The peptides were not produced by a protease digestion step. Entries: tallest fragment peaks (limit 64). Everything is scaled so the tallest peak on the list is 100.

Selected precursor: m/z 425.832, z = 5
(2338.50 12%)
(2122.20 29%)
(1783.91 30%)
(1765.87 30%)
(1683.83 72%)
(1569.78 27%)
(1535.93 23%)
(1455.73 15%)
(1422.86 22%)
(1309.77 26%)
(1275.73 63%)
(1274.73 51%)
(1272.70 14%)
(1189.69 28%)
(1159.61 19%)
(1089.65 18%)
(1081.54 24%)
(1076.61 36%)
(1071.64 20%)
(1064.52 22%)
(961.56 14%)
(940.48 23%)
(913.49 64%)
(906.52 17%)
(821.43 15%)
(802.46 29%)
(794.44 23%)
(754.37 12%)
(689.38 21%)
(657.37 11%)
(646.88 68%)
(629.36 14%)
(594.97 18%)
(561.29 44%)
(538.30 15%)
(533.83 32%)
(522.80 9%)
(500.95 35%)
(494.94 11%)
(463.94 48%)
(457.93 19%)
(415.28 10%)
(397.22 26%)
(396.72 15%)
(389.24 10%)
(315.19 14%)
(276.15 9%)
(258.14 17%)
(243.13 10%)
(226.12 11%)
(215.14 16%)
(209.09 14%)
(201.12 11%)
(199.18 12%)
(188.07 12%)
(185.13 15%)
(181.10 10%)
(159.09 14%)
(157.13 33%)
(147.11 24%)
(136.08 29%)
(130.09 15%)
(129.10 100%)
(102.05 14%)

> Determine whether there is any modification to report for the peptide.
No, none to report.

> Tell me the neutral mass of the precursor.
2124.124 Da [(m/z − 1.00728) × 5].

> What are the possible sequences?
{"KHDMNKVLDLELKGDIEK": "confident, 99%"}

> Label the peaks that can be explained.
{"147.11": "y1", "276.15": "y2", "389.24": "y3", "561.29": "y5", "689.38": "y6", "802.46": "y7", "522.80": "y9 2+", "1159.61": "y10", "1272.70": "y11", "754.37": "b6", "1081.54": "b9", "129.10": "y1-H2O", "130.09": "y1-NH3", "258.14": "y2-H2O", "913.49": "y8-H2O", "1064.52": "b9-NH3", "102.05": "imm. E"}